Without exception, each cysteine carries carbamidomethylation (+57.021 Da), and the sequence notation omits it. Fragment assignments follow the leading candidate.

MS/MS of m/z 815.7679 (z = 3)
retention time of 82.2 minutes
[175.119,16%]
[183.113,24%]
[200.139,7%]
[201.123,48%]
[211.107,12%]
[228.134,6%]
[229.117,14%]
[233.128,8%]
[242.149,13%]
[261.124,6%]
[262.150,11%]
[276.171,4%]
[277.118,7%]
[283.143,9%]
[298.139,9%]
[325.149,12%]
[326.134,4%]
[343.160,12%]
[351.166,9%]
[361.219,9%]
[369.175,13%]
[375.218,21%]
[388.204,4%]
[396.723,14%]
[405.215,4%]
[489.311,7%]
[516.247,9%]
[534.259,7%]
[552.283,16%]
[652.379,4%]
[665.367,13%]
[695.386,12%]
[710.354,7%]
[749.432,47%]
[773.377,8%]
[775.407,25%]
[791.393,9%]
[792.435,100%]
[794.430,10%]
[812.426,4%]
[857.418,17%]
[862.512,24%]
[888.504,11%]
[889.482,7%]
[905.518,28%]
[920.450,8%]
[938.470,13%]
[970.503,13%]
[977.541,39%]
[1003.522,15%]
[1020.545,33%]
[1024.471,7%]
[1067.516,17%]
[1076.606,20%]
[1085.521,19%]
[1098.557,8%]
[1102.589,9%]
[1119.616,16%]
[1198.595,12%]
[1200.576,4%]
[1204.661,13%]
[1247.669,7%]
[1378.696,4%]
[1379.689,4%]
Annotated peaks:
y1 175.119
QV-CO internal 200.139
a2 201.123
b2-H2O 211.107
QV internal 228.134
b2 229.117
PY-CO internal 233.128
IQ internal 242.149
PY internal 261.124
y2 262.150
FK internal 276.171
EF internal 277.118
b3-H2O 298.139
QVD internal 343.160
y3 361.219
b4-H2O 369.175
y6-NH3++ 388.204
y6++ 396.723
FKE internal 405.215
b5-H2O 516.247
b5 534.259
FKEF internal 552.283
y5 695.386
b7-H2O 773.377
y6-NH3 775.407
b7 791.393
y6 792.435
y7-NH3 888.504
y7 905.518
b8-H2O 920.450
b8 938.470
y8-NH3 1003.522
y8 1020.545
b9-H2O 1067.516
b9 1085.521
y9-NH3 1102.589
y9 1119.616
b10 1198.595
y10 1247.669
Assignment: EVSAFKEFFIQVDLPYK(+43.01)VSR - 85% or none of these - 15%
Mods: carbamylation on K17
Formula: C115H173N27O32
Precursor error: +3.2 ppm
Matched intensity: 64%
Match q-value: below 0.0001
Residues the ladder does not order: E1-V2, S3-F5, K6-E7, Y16-K17

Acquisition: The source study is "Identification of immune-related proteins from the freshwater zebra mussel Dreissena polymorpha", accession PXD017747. Sample origin: Dreissena polymorpha. Protein digestion was performed with trypsin. Data were collected on Q Exactive HF.